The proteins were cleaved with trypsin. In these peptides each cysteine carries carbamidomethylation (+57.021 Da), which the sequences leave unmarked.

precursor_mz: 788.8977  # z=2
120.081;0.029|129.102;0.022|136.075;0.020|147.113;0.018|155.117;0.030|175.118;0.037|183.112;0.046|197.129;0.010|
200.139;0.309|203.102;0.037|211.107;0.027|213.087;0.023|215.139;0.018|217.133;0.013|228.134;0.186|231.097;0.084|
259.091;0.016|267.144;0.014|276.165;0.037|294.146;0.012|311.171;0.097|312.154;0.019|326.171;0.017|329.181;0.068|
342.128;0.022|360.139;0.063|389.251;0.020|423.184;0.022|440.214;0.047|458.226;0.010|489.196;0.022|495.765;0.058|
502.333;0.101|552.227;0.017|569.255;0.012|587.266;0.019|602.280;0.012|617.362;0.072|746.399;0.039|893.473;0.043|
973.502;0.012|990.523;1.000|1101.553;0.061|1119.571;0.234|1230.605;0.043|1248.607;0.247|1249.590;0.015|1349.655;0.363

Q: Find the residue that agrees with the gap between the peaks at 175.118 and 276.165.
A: Between the peaks lies a gap of 101.047, matching threonine (T), for which the residue mass is 101.048.

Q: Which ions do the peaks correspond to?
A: 175.118 y1 +R, 276.165 y2 +T, 389.251 y3 +I, 502.333 y4 +L, 617.362 y5 +D, 746.399 y6 +E, 893.473 y7 +F, 990.523 y8 +P, 495.765 y8^2+, 1119.571 y9 +E, 1248.607 y10 +E, 1349.655 y11 +T, 228.134 b2 +NL, 329.181 b3 +T, 458.226 b4 +E, 587.266 b5 +E, 973.502 y8-17, 1101.553 y9-18, 1230.605 y10-18, 211.107 b2-17, 311.171 b3-18, 312.154 b3-17, 440.214 b4-18, 569.255 b5-18, 200.139 a2, 197.129 int. LT-18, 203.102 int. TE-28, 213.087 int. TE-18, 215.139 int. LT, 231.097 int. TE, 259.091 int. EE, 342.128 int. TEE-18, 360.139 int. TEE, 489.196 int. PFED, 602.280 int. PFEDL, 120.081 immonium F

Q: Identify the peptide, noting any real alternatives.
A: NLTEEPFEDLITR (99%)

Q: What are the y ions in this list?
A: y1, y2, y3, y4, y5, y6, y7, y8, y9, y10 and y11.

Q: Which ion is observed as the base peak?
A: The m/z 990.523 peak is y8, meaning the last 8 residues (PFEDLITR), charge 1+.

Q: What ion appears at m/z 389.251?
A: That peak, m/z 389.251, is y3: the last 3 residues (ITR), charge 1+.